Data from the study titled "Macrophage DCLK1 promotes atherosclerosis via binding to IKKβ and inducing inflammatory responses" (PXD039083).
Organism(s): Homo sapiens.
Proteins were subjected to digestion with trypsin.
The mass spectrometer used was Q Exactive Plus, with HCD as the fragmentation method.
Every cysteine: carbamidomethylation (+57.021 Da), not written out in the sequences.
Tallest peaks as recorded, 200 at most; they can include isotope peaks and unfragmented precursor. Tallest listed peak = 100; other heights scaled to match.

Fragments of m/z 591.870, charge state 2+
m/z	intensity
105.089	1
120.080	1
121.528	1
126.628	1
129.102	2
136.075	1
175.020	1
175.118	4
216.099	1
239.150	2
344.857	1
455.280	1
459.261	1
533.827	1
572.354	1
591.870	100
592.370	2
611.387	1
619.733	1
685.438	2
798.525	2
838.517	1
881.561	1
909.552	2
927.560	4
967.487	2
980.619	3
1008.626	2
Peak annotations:
y1	175.12
b2-NH3	239.15
b8++	455.28
y4	459.26
y9-NH3++	533.83
y5	572.35
precursor++	591.87
precursor++ isotope	592.37
b5	611.39
y6	685.44
y7	798.53
b7	838.52
a8	881.56
b8	909.55
y8	927.56
b9	1008.63
Candidates, best first:
1) VREIIINAVR (99%)
Modified residues: none
Calculated mass: 1181.7244 Da
Intensity explained: 90%
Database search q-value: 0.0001
Source protein: Ribonucleoside-diphosphate reductase subunit M2 (RRM2, P31350)
Protein positions: 289-298
Organism: Homo sapiens
Precursor neutral mass: 1181.725 Da